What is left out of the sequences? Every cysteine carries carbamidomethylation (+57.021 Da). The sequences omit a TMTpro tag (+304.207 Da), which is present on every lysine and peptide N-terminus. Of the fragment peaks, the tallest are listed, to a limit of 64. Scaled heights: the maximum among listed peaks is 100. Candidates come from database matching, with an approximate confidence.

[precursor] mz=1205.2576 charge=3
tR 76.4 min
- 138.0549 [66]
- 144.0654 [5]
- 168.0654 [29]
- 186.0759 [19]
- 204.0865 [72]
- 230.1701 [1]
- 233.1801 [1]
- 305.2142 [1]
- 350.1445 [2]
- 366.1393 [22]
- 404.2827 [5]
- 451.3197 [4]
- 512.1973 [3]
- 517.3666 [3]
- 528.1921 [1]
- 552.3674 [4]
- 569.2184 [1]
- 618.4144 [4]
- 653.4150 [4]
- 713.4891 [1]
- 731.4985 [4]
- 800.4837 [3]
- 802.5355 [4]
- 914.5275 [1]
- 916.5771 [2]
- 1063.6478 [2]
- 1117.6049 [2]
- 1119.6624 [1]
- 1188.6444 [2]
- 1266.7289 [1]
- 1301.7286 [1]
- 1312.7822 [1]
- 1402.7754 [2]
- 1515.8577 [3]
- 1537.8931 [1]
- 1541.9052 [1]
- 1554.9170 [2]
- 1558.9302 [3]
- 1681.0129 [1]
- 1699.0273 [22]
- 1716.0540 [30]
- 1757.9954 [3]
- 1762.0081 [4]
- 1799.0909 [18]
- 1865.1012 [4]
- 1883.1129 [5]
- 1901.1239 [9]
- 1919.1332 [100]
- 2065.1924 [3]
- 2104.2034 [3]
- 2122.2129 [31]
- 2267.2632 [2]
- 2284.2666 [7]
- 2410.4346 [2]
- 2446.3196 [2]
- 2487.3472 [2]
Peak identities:
ion	m/z
y1	451.32
y2	552.37
y3	653.42
y4	800.48
y5	914.53
y9	1312.78
b1	404.28
b2	517.37
b3	618.41
b4	731.50
b5	802.54
b6	916.58
b7	1063.65
b4-H2O	713.49
ox HexNAc fragment	138.05
ox HexNAc fragment	144.07
ox HexNAc-2H2O	168.07
ox HexNAc-H2O	186.08
ox HexNAc	204.09
ox HexHexNAc	366.14
ox HexHexNAcFuc	512.20
ox Hex2HexNAc	528.19
Y0	1716.05
Y1	1919.13
Y1+Fuc	2065.19
Y2	2122.21
Y3	2284.27
Y4	2446.32
whole tag	305.21
Match: VLTLANFTTK, glycosylated (about 1898 Da of glycan, composition uncertain) 90%
Neutral mass: 3612.751 Da

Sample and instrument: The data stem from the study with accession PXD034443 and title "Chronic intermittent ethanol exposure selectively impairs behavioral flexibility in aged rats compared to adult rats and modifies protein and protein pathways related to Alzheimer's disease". Organism of origin: Rattus norvegicus. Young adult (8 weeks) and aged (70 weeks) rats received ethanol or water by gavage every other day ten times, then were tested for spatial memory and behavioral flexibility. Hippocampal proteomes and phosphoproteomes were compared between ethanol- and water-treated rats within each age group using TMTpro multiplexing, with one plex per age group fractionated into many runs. Proteins were digested with trypsin. Instrument: Q Exactive HF.